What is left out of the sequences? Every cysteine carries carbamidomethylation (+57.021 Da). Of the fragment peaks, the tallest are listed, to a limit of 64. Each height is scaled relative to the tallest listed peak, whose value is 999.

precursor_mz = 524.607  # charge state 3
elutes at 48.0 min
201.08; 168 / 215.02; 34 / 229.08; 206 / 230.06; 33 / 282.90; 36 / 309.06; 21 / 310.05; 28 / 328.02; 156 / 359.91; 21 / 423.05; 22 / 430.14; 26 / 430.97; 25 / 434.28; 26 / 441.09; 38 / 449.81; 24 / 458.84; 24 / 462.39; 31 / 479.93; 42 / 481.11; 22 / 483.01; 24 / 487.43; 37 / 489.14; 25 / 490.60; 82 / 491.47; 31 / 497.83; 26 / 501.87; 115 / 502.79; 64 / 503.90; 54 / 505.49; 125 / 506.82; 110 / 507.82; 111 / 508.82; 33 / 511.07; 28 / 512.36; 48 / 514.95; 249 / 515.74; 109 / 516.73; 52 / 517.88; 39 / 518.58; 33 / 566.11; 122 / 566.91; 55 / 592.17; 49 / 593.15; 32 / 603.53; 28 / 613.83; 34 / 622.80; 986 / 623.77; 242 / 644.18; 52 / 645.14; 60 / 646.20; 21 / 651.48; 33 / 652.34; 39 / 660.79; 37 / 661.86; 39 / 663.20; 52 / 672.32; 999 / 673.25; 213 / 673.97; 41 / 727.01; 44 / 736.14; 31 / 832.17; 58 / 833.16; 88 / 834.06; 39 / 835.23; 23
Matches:
  DLVIESHDAAFQVK	90%
Modifications: none
Formula: C70H110N18O23
Calculated monoisotopic mass: 1570.7991 Da
Intensity explained: 50%
Bond coverage: 5 of 13
Precursor neutral mass: 1570.799 Da
Fragment annotation:
y12++: 672.32
y11++: 622.80
b2: 229.08
a2: 201.08
b3: 328.02
y10++: 566.11
y9++: 501.87
b9++: 490.60
y5: 592.17
b4: 441.09

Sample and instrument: Peptides were generated by digestion with trypsin. Fragmentation was done with CID. Expect fragment mass errors of up to 0.5 m/z.